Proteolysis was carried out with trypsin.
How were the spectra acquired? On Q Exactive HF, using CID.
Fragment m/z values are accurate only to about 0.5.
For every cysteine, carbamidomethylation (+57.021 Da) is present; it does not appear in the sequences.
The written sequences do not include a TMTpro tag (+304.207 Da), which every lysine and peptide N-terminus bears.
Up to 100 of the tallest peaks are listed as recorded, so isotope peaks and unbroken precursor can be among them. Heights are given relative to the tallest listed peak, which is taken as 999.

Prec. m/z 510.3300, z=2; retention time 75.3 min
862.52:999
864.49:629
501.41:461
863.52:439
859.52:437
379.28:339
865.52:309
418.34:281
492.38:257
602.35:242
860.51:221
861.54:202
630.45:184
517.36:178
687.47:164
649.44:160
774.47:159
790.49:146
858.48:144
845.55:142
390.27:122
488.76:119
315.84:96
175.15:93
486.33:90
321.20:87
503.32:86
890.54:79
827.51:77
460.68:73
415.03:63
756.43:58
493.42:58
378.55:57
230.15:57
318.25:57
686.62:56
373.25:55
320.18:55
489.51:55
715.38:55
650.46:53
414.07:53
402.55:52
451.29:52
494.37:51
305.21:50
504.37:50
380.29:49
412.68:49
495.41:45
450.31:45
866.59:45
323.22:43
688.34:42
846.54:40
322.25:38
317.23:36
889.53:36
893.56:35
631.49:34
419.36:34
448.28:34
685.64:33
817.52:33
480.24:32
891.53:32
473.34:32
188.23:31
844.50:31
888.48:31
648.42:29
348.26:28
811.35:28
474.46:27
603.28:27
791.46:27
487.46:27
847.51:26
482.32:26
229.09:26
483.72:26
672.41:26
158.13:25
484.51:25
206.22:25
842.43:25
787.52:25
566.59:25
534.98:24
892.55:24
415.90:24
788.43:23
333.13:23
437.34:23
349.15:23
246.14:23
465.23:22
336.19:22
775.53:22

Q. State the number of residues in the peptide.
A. It contains 7 residues.

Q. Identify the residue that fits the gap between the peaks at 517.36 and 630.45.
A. Measured gap 113.09 versus residue mass 113.08: a match to leucine or isoleucine (L/I).

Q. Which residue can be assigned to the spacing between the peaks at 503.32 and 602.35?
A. A difference of 99.03 is observed; it matches valine (V), residue mass 99.07.

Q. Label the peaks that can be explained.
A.
* 175.15 = y1
* 246.14 = y2
* 333.13 = y3
* 503.32 = y5
* 602.35 = y6
* 418.34 = b1
* 517.36 = b2
* 630.45 = b3
* 687.47 = b4
* 774.47 = b5
* 845.55 = b6
* 158.13 = y1-NH3
* 229.09 = y2-NH3
* 486.33 = y5-NH3
* 827.51 = b6-H2O
* 390.27 = a1 or y4
* 501.41 = parent-H2O²⁺
* 419.36 = b1 iso1
* 487.46 = y5-NH3 iso1
* 603.28 = y6 iso1
* 631.49 = b3 iso1
* 688.34 = b4 iso1
* 775.53 = b5 iso1
* 846.54 = b6 iso1

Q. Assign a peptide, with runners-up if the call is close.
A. LVLGSAR, 99%